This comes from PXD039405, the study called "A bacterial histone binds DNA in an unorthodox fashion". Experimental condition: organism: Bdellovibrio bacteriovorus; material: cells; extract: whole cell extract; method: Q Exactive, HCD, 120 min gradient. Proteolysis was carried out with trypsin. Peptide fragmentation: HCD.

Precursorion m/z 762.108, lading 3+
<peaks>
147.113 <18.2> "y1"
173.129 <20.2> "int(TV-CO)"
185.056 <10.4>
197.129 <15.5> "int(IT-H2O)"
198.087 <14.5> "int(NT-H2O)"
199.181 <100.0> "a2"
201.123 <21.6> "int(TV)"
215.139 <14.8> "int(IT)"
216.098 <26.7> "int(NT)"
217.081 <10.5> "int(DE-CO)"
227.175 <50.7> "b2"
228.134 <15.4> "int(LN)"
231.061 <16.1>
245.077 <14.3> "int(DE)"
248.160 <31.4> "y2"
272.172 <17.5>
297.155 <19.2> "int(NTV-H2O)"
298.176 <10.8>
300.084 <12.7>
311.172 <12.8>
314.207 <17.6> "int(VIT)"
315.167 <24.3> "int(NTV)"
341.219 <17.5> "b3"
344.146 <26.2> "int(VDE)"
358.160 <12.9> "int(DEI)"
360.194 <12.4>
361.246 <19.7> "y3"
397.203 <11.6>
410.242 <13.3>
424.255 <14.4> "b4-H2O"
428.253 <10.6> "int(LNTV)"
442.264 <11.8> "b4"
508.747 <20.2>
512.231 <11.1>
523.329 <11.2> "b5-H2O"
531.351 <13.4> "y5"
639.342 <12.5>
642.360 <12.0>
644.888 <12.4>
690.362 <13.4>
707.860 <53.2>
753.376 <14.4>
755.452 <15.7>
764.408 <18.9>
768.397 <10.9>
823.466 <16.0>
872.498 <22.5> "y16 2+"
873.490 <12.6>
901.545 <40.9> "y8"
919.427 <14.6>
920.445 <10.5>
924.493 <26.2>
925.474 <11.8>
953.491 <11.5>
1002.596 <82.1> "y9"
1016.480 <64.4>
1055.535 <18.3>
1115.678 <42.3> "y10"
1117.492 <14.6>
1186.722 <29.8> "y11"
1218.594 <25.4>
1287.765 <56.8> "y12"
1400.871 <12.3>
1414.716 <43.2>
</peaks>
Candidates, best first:
#1 ILNTVVDEITAITGQK(cam)AVITK, probability 0.70
#2 none of these, probability 0.30